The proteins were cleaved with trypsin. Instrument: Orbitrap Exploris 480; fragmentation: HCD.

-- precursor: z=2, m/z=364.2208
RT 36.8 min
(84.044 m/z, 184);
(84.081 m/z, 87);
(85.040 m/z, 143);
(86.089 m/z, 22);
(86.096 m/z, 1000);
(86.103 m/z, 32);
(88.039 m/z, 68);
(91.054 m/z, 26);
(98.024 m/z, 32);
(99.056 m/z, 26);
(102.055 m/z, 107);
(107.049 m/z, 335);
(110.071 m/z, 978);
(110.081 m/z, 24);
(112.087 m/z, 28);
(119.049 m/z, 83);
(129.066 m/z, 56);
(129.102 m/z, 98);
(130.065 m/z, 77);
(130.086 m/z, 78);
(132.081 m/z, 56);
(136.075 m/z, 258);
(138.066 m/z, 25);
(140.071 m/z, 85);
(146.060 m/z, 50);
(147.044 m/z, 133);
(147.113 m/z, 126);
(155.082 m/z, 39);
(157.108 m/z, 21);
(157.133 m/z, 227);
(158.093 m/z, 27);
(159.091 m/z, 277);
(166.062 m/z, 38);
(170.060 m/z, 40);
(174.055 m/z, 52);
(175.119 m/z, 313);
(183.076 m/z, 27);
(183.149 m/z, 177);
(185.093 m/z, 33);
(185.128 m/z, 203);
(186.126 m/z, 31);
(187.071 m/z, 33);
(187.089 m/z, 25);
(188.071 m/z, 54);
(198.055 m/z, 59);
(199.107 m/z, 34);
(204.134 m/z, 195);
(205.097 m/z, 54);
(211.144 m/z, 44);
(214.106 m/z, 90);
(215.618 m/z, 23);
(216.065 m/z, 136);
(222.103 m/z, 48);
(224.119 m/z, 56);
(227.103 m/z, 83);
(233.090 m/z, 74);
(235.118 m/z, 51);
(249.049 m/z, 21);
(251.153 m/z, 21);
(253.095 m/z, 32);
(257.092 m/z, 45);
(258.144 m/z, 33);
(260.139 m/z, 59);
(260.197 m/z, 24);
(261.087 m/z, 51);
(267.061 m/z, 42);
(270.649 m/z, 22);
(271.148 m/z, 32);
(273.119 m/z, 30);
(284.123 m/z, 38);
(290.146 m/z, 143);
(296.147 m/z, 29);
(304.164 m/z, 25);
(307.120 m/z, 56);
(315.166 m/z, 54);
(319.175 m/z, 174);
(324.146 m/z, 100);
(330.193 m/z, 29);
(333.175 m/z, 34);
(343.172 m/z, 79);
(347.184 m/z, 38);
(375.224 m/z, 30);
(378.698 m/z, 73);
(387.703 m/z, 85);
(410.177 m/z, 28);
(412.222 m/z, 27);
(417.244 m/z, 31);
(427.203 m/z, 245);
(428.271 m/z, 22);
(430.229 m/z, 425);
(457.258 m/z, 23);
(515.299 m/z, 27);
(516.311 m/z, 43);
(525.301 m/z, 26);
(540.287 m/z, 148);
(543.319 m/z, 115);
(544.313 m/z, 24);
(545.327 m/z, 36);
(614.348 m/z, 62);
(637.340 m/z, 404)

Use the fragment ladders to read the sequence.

Precursor m/z 364.2208, charge 2+, neutral mass 726.427 Da.

The y series goes from the C-terminus, and its starting value is water plus a proton (19.018):
y1 147.113: +128.095 = K
y2 204.134: +57.021 = G
y3 333.175: +129.041 = E
y4 430.229: +97.054 = P
y5 543.319: +113.090 = L/I
y6 614.348: +71.029 = A
From the end of the y ladder to the whole peptide (MH+): 113.09 = L/I

It matches LALPEGK, which is 726.428 Da by calculation. Note that the steps do not separate L from I.

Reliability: 99%
Fragment assignments: 84.044 immonium E-H2O; 84.081 immonium K-NH3; 86.096 immonium L/I; 102.055 immonium E; 129.102 y1-H2O; 130.086 y1-NH3; 147.113 y1; 157.133 a2; 185.128 b2; 204.134 y2; 215.618 y4(2+); 284.123 internal-PEG; 315.166 y3-H2O; 333.175 y3; 412.222 y4-H2O; 430.229 y4; 525.301 y5-H2O; 543.319 y5; 614.348 y6